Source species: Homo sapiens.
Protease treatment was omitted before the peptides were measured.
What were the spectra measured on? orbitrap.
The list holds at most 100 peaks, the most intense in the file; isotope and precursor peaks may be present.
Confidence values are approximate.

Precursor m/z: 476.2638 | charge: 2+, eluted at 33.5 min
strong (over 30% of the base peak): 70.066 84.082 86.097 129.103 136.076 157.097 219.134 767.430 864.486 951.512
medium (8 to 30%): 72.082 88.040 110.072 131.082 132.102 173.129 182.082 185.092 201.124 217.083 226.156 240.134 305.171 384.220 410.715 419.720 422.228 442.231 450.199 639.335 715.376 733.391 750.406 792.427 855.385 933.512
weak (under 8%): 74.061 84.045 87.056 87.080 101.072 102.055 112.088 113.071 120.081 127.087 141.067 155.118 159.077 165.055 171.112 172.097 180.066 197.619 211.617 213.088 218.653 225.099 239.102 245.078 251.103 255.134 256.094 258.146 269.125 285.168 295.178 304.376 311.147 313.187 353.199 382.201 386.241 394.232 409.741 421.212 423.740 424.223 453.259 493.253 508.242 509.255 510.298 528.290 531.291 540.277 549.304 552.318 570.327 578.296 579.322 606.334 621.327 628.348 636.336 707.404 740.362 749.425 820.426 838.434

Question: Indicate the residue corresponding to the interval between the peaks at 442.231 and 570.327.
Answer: Difference 128.096, in line with lysine (K) (residue mass 128.095).

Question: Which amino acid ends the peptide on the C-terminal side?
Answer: It is leucine or isoleucine (L/I).

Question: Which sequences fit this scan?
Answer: SPKEKYSL (confidence 99%)

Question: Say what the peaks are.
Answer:
70.066 imm. P
84.045 imm. E-H2O
84.082 imm. K-NH3
86.097 imm. L/I
102.055 imm. E
132.102 y1
136.076 imm. Y
157.097 a2
185.092 b2
201.124 y2-H2O
219.134 y2
226.156 internal-PK
240.134 internal-KE-H2O
251.103 internal-YS
258.146 internal-KE
295.178 b3-H2O
313.187 b3
382.201 y3
384.220 y6++
386.241 internal-KEK
410.715 b7++
421.212 internal-EKY
423.740 y7-H2O++
424.223 b4-H2O
442.231 b4
508.242 internal-EKYS
510.298 y4
549.304 internal-KEKY
552.318 b5-H2O
570.327 b5
621.327 y5-H2O
639.335 y5
715.376 b6-H2O
733.391 b6
749.425 y6-H2O
750.406 y6-NH3
767.430 y6
792.427 a7
820.426 b7
864.486 y7
951.512 precursor

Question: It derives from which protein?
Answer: Desmoplakin (DSP, P15924), residues 2024 to 2031.

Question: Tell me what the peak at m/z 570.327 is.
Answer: Assignment for m/z 570.327: b5, i.e. the first 5 residues (SPKEK), charge 1+.